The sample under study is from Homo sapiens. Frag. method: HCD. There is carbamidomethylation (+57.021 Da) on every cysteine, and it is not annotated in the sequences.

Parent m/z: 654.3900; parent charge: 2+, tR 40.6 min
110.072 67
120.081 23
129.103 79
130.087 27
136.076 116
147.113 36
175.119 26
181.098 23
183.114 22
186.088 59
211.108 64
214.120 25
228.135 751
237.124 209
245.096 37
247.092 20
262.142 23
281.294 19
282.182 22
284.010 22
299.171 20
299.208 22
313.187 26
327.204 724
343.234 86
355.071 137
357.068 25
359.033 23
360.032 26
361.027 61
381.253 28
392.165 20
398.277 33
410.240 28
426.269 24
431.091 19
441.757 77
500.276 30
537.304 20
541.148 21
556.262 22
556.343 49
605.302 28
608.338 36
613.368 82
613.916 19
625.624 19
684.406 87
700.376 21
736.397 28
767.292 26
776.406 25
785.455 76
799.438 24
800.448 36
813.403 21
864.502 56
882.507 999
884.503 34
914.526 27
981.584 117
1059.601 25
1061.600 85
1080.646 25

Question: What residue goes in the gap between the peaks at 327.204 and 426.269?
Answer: Taking the difference yields 99.065, in agreement with valine (V), residue mass 99.068.

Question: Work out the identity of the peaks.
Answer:
147.113	y1+ +K
556.343	y5+
613.368	y6+ +G
684.406	y7+ +A
785.455	y8+ +T
882.507	y9+ +P
441.757	y9++
981.584	y10+ +V
1080.646	y11+ +V
228.135	b2+ +IN
327.204	b3+ +V
426.269	b4+ +V
129.103	y1-H2O+
130.087	y1-NH3+
864.502	y9-H2O+
211.108	b2-NH3+
299.208	a3+
398.277	a4+
214.120	int. NV
282.182	int. PLA
313.187	int. NVV
410.240	int. NVVP
537.304	int. PTAGPL

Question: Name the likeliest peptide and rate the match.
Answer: INVVPTAGPLAQK
ID confidence: 99%